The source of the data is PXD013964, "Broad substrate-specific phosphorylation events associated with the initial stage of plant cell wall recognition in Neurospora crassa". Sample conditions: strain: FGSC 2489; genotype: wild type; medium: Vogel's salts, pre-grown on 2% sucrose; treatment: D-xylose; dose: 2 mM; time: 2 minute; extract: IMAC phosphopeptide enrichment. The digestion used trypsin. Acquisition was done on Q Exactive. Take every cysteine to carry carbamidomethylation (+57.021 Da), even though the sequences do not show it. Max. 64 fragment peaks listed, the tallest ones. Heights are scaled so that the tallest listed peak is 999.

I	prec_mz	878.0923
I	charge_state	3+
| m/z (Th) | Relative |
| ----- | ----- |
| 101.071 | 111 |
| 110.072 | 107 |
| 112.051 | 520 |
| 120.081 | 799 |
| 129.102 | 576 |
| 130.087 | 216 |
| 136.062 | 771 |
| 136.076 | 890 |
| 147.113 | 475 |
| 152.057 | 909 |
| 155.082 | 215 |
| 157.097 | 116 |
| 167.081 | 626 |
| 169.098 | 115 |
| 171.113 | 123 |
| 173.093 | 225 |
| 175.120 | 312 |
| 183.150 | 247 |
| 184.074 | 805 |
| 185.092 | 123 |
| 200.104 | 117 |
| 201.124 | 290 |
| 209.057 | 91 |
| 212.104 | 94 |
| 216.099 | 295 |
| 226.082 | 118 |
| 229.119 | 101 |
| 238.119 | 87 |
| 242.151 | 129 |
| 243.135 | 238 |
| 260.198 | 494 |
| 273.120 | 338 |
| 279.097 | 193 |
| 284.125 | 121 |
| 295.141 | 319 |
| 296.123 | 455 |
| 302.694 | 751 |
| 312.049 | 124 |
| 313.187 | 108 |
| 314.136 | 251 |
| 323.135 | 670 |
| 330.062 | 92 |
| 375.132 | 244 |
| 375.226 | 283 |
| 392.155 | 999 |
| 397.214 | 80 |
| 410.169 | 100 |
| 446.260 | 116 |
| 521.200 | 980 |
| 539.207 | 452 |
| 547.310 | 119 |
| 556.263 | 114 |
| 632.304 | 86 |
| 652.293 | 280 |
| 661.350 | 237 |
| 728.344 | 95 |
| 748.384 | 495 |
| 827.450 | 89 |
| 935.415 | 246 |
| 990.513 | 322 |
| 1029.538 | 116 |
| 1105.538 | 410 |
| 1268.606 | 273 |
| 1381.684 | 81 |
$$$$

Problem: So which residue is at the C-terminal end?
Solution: K, that is, lysine.

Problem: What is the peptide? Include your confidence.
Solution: (-17.03)-QNPSELETAVAGALYDLESNTADLK, very strong

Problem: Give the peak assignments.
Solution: y1 at 147.113; y2 at 260.198; y3 at 375.226; y4 at 446.260; y5 at 547.310; y6 at 661.350; y7 at 748.384; y9 at 990.513; y10 at 1105.538; y11 at 1268.606; y12 at 1381.684; b2 at 226.082; b3 at 323.135; b4 at 410.169; b5 at 539.207; b6 at 652.293; y1-H2O at 129.102; y1-NH3 at 130.087; b2-NH3 at 209.057; b4-H2O at 392.155; b5-H2O at 521.200; b9-H2O at 935.415; a3 at 295.141; int(TA-H2O) at 155.082; int(PS-CO) at 157.097; int(PS-H2O) at 167.081; int(AV) at 171.113; int(TA) at 173.093; int(PS) at 185.092; int(AGA) at 200.104; int(DL-CO) at 201.124; int(NP) at 212.104; int(NT) at 216.099; int(DL) at 229.119; int(AVA) at 242.151; int(EL) at 243.135; int(YD) at 279.097; int(PSE-H2O) at 296.123; int(AGAL) at 313.187; int(PSE) at 314.136; int(PSELE) at 556.263; immonium Q at 101.071; immonium Y at 136.076

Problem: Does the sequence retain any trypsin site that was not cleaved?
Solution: Missed cleavages: none.